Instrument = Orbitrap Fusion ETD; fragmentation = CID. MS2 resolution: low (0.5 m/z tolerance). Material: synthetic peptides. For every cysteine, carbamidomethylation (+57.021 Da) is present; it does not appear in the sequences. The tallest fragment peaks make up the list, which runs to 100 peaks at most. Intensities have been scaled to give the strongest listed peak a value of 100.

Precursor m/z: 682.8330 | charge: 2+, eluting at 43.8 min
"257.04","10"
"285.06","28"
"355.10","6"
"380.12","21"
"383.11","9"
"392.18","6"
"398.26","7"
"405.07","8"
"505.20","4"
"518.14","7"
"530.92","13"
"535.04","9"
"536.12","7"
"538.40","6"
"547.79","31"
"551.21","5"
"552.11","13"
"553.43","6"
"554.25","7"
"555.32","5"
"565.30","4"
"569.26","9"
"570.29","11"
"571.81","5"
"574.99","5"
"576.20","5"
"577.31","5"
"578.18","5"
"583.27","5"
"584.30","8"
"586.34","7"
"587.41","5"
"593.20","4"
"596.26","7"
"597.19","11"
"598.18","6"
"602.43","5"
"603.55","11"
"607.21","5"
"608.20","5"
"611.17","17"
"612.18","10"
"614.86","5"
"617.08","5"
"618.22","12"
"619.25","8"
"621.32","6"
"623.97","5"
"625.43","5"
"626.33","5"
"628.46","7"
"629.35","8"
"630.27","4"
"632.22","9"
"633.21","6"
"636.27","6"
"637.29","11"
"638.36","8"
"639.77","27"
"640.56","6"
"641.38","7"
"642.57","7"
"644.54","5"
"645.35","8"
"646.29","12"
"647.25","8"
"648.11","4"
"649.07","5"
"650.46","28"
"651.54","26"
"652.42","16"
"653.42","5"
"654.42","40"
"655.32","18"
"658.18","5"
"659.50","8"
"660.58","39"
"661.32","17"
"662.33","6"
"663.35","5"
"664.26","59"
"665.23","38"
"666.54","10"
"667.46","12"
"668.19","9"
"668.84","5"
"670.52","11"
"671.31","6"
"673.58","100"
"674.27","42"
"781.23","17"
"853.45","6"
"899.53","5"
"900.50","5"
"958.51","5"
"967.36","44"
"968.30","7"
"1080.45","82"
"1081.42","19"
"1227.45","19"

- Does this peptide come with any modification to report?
  No, none to report.

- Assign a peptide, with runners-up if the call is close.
  HFLWTCLMTR (prob. 99%)

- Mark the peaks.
  precursor-H2O 2+ 673.58, y8 1080.45, y7 967.36, b2 285.06, b3-H2O 380.12, y9 1227.45, y8 13C 1081.42, y6 781.23, a2 257.04, b4 584.30, b3 398.26, y7 13C 968.30, b7 958.51

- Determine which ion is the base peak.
  Ion: precursor-H2O 2+. m/z: 673.58. Corresponds to the whole peptide after loss of water.